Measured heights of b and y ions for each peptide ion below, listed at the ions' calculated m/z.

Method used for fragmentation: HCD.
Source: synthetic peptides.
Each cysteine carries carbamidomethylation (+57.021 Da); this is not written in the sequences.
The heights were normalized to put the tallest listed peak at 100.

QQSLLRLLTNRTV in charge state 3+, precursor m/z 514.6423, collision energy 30
118.086  1 (y1)
257.124  3 (b2)
486.801  21 (y8++)
489.278  8 (y4)
543.343  45 (y9++)
590.326  36 (y5)
599.885  20 (y10++)
643.401  100 (y11++)
703.410  6 (y6)
707.430  10 (y12++)
712.920  1 (b12++)
816.494  4 (y7)

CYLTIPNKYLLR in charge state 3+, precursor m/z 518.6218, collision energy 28
175.119  7 (y1)
288.203  2 (y2)
324.101  23 (b2)
346.726  5 (y5++)
401.287  8 (y3)
403.748  2 (y6++)
437.185  10 (b3)
452.274  85 (y7++)
508.816  20 (y8++)
538.233  6 (b4)
559.340  30 (y9++)
564.350  24 (y4)
615.882  100 (y10++)
692.445  6 (y5)
697.414  20 (y11++)
806.488  7 (y6)
903.541  46 (y7)

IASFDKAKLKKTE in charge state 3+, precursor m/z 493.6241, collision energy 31
148.060  18 (y1)
185.128  19 (b2)
249.108  8 (y2)
377.203  6 (y3)
473.308  8 (y8++)
530.822  7 (y9++)
604.356  14 (y10++)
618.382  3 (y5)
647.872  99 (y11++)
683.390  100 (y12++)
817.514  3 (y7)

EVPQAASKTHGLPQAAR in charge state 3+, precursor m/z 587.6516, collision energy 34
175.119  10 (y1)
229.118  9 (b2)
271.656  9 (y5++)
317.193  3 (y3)
425.238  11 (y8++)
445.252  3 (y4)
475.762  7 (y9++)
525.267  4 (b5)
539.809  1 (y10++)
542.305  56 (y5)
583.325  16 (y11++)
596.304  4 (b6)
618.844  19 (y12++)
654.363  100 (y13++)
655.389  9 (y6)
712.410  36 (y7)
718.392  29 (y14++)
758.399  6 (b15++)
766.918  87 (y15++)
849.469  19 (y8)
950.517  17 (y9)
1078.612  3 (y10)
1165.644  4 (y11)
1236.681  3 (y12)
1307.718  4 (y13)

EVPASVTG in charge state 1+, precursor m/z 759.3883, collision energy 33
177.087  21 (y2)
229.118  16 (b2)
326.171  7 (b3)
363.187  6 (y4)
397.208  11 (b4)
484.240  15 (b5)
531.277  100 (y6)
583.309  5 (b6)

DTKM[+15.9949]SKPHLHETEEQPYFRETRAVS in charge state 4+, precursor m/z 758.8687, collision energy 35
106.050  8 (y1)
217.082  25 (b2)
345.177  25 (b3)
533.304  42 (y5)
596.301  17 (b10++)
613.320  25 (y10++)
660.313  83 (y16+++)
662.347  17 (y6)
677.349  58 (y11++)
698.008  17 (y17+++)
741.870  33 (y12++)
776.045  83 (y19+++)
806.392  17 (y13++)
818.744  25 (y20+++)
847.754  25 (y21+++)
856.916  83 (y14++)
896.766  33 (y22+++)
921.437  92 (y15++)
989.966  100 (y16++)
1046.508  33 (y17++)
1163.564  33 (y19++)

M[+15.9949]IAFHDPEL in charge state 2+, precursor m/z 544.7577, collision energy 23
132.102  38 (y1)
261.127  38 (b2)
332.164  18 (b3)
358.197  24 (y3)
366.163  6 (b6++)
414.689  10 (b7++)
473.224  7 (y4)
479.210  93 (b8++)
610.283  10 (y5)
616.291  6 (b5)
731.318  28 (b6)
757.352  22 (y6)
828.389  100 (y7)
941.473  7 (y8)
957.413  49 (b8)

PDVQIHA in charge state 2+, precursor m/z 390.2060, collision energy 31
213.087  46 (b2)
227.114  100 (y2)
312.155  14 (b3)
340.198  20 (y3)
345.682  5 (b6++)
440.214  32 (b4)
468.257  6 (y4)
553.298  5 (b5)
567.325  15 (y5)
682.352  27 (y6)